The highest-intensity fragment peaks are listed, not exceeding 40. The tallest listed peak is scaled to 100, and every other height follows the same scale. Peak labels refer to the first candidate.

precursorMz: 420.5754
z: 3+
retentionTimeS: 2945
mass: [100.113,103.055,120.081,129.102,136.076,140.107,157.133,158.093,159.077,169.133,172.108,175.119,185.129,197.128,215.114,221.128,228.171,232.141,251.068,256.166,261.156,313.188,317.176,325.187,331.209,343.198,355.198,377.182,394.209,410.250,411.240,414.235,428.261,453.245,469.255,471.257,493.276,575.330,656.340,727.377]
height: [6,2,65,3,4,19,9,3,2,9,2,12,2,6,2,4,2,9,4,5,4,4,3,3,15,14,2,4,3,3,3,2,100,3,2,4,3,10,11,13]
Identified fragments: 175.12 y1 +R, 232.14 y2 +G, 331.21 y3 +V, 428.26 y4 +P, 575.33 y5 +F, 159.08 b2 +SA, 343.20 b3 +K(+56.03), 414.24 b4 +A, 471.26 b5 +G, 158.09 y1-NH3, 215.11 y2-NH3, 410.25 y4-H2O, 411.24 y4-NH3, 325.19 b3-H2O, 453.25 b5-H2O, 169.13 PV-CO internal, 197.13 PV internal, 228.17 AK(+56.03)-CO internal, 256.17 AK(+56.03) internal, 313.19 K(+56.03)AG internal, 120.08 immonium F
ID: SAK(+56.03)AGLTFPVGR
How sure: very likely, 90%
Modified residues: propionylation on K3 | Theoretical neutral mass: 1258.7034 Da | Intensity explained: 73% | Backbone bonds with an ion: 9 of 11

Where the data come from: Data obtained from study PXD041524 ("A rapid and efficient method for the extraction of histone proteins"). The specimen is from Saccharomyces cerevisiae. The study develops a filter-aided sample preparation method using acidified ethanol to extract histones from yeast and mammalian cells, aiming to preserve histone integrity and prevent H3 N-terminal clipping. Histone modifications are then profiled by LC-MS/MS, including in fungal clinical isolates available in small amounts. The protease used was trypsin. Spectra from Q Exactive HF.